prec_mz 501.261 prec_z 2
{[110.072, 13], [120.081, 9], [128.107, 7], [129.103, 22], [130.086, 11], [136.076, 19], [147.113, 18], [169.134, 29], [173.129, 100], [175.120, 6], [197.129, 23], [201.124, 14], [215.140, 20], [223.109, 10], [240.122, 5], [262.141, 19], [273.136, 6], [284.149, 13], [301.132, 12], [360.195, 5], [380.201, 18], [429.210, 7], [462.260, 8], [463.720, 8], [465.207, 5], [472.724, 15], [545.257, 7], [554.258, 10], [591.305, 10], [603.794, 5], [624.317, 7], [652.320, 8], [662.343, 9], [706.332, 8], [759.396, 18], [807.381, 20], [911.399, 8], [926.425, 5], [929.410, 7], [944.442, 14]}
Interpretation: EIPAEDSIK
Conf.: 0.99
Mods: none
Explained intensity: 24%
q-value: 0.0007
Measured neutral mass: 1000.507 Da
Residues whose order the peaks leave open: E1-I2, D6-I8
Peak annotations: y1 147.113, y4 462.260, y5 591.305, y6 662.343, y7 759.396, y7²⁺ 380.201, y1-H2O 129.103, y1-NH3 130.086, a2 215.140

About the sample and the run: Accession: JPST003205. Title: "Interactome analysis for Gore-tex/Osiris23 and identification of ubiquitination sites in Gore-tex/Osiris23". Sample from Drosophila melanogaster. Sample details: strain: Schneider 2 (S2) cells; material: cultured cells; medium: Sf-900II serum-free medium. Proteolytic enzyme: trypsin.